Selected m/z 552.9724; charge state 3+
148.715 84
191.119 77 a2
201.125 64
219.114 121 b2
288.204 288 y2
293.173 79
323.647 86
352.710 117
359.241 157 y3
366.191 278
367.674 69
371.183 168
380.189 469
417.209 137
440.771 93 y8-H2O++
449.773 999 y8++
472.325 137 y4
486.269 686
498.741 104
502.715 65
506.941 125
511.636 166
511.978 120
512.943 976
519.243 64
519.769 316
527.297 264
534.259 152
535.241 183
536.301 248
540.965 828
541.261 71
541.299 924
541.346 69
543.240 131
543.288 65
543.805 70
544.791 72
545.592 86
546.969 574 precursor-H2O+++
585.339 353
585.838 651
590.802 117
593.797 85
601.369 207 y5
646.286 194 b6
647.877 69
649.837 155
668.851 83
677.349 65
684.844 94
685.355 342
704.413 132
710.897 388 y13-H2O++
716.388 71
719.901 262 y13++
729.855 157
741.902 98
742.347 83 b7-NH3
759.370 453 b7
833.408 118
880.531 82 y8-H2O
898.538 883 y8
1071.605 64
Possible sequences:
1) AFSENPLPTVEIAIR | 0.99
Monoisotopic mass: 1655.8883 Da
Precursor error: +4.3 ppm
Source protein: SWI/SNF-related matrix-associated actin-dependent regulator of chromatin subfamily B member 1 (Smarcb1, Q9Z0H3)
Location: 327-341
Protein's organism: Mus musculus
Neutral mass: 1655.895 Da
Specificity: one end was not made by the enzyme
Order taken from the database: A1-F2, S3-P6, P8-V10, I14-R15

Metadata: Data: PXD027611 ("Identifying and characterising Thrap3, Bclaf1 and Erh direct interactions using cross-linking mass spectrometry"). The sample analysed here came from Mus musculus. Proteolysis was carried out with trypsin. Mass spectrometer: Orbitrap Fusion Lumos. Fragmentation method: CID.